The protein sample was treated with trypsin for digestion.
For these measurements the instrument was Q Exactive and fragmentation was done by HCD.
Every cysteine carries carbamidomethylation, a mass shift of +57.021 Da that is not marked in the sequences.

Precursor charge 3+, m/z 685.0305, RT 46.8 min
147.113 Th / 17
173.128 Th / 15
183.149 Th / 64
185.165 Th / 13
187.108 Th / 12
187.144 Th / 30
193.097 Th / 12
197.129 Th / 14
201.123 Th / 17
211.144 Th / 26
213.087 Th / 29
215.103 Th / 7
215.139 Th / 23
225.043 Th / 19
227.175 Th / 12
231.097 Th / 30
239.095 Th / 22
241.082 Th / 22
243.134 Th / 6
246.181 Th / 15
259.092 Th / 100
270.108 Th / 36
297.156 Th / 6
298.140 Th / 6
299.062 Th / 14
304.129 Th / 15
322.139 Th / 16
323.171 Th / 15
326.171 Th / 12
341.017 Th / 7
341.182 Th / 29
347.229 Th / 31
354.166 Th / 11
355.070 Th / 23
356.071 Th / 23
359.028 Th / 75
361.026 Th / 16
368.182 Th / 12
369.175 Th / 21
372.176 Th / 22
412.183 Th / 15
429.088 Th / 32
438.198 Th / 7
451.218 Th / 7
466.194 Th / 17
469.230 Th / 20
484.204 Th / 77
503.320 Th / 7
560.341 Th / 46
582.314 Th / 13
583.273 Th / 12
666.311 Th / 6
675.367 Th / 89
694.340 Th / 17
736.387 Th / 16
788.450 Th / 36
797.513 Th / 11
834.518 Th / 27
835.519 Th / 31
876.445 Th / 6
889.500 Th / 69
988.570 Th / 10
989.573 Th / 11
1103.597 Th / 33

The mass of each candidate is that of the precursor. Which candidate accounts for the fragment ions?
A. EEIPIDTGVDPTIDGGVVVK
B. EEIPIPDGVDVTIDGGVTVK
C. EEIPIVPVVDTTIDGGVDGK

Answer: B
b and y ions with a match: 8 for A, 15 for B and 6 for C.

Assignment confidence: very high, 99%
Fragment annotation:
m/z 259.092: b2
m/z 675.367: y7
m/z 484.204: internal-PDGVD
m/z 889.500: y9
m/z 183.149: internal-IP-CO
m/z 560.341: y6
m/z 788.450: y8
m/z 270.108: internal-PDG
m/z 1103.597: y11
m/z 347.229: y3
m/z 231.097: a2
m/z 213.087: internal-PD
m/z 211.144: internal-IP
m/z 215.139: y4-NH3++
m/z 241.082: b2-H2O
m/z 372.176: b3
m/z 369.175: internal-PDGV
m/z 469.230: b4
m/z 147.113: y1
m/z 201.123: internal-VT
m/z 736.387: y15++
m/z 173.128: internal-VT-CO
m/z 246.181: y2
m/z 582.314: b5
m/z 326.171: internal-IPD
m/z 583.273: internal-PDGVDV
m/z 187.108: internal-VD-CO
m/z 989.573: y10 13C
m/z 354.166: b3-H2O
m/z 988.570: y10
m/z 451.218: b4-H2O
m/z 503.320: y5
m/z 215.103: internal-VD
m/z 243.134: internal-EI